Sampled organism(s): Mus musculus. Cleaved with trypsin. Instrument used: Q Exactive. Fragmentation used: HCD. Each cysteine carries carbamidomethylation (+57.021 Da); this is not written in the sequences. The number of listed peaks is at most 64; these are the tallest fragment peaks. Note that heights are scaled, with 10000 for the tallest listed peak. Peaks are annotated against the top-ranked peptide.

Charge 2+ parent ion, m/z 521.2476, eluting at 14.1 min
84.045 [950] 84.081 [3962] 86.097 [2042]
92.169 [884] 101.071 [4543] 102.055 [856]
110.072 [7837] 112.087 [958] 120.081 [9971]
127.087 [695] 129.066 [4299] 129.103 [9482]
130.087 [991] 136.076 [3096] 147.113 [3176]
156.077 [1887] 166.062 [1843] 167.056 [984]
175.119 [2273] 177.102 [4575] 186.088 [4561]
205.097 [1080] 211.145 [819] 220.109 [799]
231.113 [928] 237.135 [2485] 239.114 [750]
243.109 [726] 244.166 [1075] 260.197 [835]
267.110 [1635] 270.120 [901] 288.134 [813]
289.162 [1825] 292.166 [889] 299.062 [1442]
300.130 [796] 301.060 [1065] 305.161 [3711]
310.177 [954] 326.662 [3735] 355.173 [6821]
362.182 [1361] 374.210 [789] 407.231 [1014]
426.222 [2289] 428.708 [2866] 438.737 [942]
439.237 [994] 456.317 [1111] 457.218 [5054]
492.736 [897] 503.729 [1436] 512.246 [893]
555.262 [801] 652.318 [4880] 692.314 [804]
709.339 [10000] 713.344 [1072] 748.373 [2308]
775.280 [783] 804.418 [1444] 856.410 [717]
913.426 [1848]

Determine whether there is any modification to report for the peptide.
No modifications to list.

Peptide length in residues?
10 amino acid residues.

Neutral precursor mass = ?
The calculation (m/z − 1.00728) × 2 returns 1040.481 Da.

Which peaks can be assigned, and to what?
175.119 -> y1 | 289.162 -> y2 | 426.222 -> y3 | 555.262 -> y4 | 652.318 -> y5 | 326.662 -> y5++ | 709.339 -> y6 | 355.173 -> y6++ | 856.410 -> y7 | 428.708 -> y7++ | 913.426 -> y8 | 457.218 -> y8++ | 492.736 -> y9++ | 129.066 -> b2 | 186.088 -> b3 | 692.314 -> y6-NH3 | 101.071 -> a2 | 512.246 -> parent-H2O++ | 177.102 -> int(GF-CO) | 205.097 -> int(GF) | 239.114 -> int(EH-CO) | 267.110 -> int(EH) | 84.045 -> imm E-H2O | 102.055 -> imm E | 110.072 -> imm H | 112.087 -> imm R-NH3 | 120.081 -> imm F

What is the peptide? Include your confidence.
GAGFGPEHNR (99%)

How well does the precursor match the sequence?
The m/z should be 521.2467 in theory, so the error is +1.8 ppm.

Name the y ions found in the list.
y1, y2, y3, y4, y5, y6, y7, y8 and y9.

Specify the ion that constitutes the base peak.
You are looking at y6 at m/z 709.339, which corresponds to the last 6 residues (GPEHNR), charge 1+.

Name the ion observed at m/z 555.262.
What appears at m/z 555.262 is y4, namely the last 4 residues (EHNR), charge 1+.